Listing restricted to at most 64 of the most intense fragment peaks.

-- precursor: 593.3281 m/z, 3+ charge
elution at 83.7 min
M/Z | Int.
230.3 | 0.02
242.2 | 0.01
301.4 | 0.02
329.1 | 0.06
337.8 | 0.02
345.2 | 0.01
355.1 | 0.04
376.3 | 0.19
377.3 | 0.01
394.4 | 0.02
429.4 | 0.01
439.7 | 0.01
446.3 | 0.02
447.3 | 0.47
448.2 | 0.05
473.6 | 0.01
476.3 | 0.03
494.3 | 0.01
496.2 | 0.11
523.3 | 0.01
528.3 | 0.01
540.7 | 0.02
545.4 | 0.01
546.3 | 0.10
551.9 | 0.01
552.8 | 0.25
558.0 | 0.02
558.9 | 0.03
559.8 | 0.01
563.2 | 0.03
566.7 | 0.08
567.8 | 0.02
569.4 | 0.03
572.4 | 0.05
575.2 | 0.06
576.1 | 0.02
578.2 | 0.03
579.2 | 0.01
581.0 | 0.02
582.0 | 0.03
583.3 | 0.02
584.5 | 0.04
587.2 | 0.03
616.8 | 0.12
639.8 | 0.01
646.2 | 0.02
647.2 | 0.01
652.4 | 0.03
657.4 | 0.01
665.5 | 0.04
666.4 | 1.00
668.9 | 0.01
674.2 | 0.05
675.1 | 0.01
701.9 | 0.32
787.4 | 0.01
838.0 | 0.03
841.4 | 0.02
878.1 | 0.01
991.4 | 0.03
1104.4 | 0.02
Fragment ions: 376.3 y1 +K(tmt); 447.3 y2 +A; 546.3 y3 +V; 991.4 b6; 496.2 b6 2+; 1104.4 b7 +L; 552.8 b7 2+; 616.8 b8 2+ +Q; 666.4 b9 2+ +V; 701.9 b10 2+ +A; 377.3 y1 isotope; 448.2 y2 isotope
Leading candidate: (tmt)-C(cam)EC(cam)QALLQVAK(tmt)
Confidence: 0.99
Calculated monoisotopic mass: 1776.9632 Da
Error: -0.4 ppm
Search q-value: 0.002
Residues the ladder does not order: C1-L6

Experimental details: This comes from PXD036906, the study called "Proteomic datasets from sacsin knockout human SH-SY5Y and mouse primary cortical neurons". Source species: Mus musculus. Proteins were proteolysed with trypsin. Fragmentation by CID. The fragment scans are low resolution (about ±0.5 m/z).